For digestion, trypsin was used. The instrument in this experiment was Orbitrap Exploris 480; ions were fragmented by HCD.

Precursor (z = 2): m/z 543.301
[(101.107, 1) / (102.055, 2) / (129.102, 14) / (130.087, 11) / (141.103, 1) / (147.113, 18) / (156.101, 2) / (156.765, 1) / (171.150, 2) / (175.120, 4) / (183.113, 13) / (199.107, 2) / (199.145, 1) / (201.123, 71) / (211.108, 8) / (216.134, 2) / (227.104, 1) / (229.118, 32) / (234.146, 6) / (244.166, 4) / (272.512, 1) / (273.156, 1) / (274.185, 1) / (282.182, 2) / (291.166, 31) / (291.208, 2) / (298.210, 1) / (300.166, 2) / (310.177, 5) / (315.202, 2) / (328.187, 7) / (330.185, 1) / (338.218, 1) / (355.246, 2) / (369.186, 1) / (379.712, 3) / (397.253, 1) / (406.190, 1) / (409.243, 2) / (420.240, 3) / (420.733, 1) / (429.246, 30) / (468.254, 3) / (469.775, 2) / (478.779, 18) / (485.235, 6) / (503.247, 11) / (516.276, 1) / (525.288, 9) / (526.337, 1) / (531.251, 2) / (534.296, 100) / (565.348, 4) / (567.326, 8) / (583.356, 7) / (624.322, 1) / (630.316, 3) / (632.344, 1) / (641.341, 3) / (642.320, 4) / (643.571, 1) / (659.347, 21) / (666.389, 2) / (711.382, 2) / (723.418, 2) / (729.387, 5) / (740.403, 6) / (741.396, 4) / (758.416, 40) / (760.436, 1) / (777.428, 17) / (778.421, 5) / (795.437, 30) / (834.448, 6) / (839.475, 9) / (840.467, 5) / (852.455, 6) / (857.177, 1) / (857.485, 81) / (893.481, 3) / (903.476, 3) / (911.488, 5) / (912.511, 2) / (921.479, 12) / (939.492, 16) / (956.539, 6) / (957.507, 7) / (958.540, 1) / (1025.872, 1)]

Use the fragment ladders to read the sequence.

For precursor m/z 543.301 and charge 2+: neutral mass 1084.587 Da.

y ladder as read from the C-terminus, with water plus a proton (19.018) as the base:
y1 147.113: +128.095 = K
y2 234.146: +87.033 = S
y3 291.166: +57.020 = G
y4 406.190: +115.024 = D
y5 503.247: +97.057 = P
y6 659.347: +156.100 = R
y7 758.416: +99.069 = V
y8 857.485: +99.069 = V
Step from the last y ion to MH+: 228.11 = a gap that may be D + L/I, or E + V, or M + P (this step gives no order)

Here is the b series, read from the N-terminus and starting from a proton (1.007):
b2 229.118: +228.111 = a gap that may be D + L/I, or E + V, or M + P (this step gives no order)
b3 328.187: +99.069 = V
b5 583.356: +255.169 = a gap that may be R + V (this step gives no order)
b7 795.437: +212.081 = a gap that may be D + P (this step gives no order)
b8 852.455: +57.018 = G
b9 939.492: +87.037 = S
MH+ minus water minus the last b ion: 128.09 = K

That gives [gap 228.111]VVRPDGSK; these steps do not settle the rest.

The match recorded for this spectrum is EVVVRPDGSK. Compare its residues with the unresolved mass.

228.111: EV, 228.111 by calculation
Whole peptide: calculated 1084.588 Da, measured 1084.587.

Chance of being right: 0.99
Explained peaks:
| m/z | ion |
|---|---|
| 534.296 | parent-H2O^2 |
| 857.485 | y8 |
| 201.123 | a2 |
| 758.416 | y7 |
| 229.118 | b2 |
| 291.166 | y3 |
| 795.437 | b7 |
| 429.246 | y8^2 |
| 659.347 | y6 |
| 147.113 | y1 |
| 478.779 | y9^2 |
| 777.428 | b7-H2O |
| 939.492 | b9 |
| 129.102 | y1-H2O |
| 921.479 | b9-H2O |
| 130.087 | y1-NH3 |
| 503.247 | y5 |
| 839.475 | y8-H2O |
| 211.108 | b2-H2O |
| 328.187 | b3 |
| 583.356 | b5 |
| 234.146 | y2 |
| 740.403 | y7-H2O |
| 852.455 | b8 |
| 485.235 | y5-H2O |
| 834.448 | b8-H2O |
| 310.177 | b3-H2O |
| 741.396 | y7-NH3 |
| 565.348 | b5-H2O |
| 642.320 | y6-NH3 |
| 641.341 | y6-H2O |
| 379.712 | y7^2 |
| 468.254 | int VRPD |
| 420.240 | y8-H2O^2 |
| 102.055 | a1 |
| 171.150 | int VV-CO |
| 355.246 | int VVR |
| 409.243 | b4-H2O |
| 216.134 | y2-H2O |
| 469.775 | y9-H2O^2 |
| 199.145 | int VV |
| 101.107 | immonium K |
| 369.186 | int RPD |
| 420.733 | y8-NH3^2 |
| 298.210 | int VVV |
| 273.156 | y3-H2O |
| 406.190 | y4 |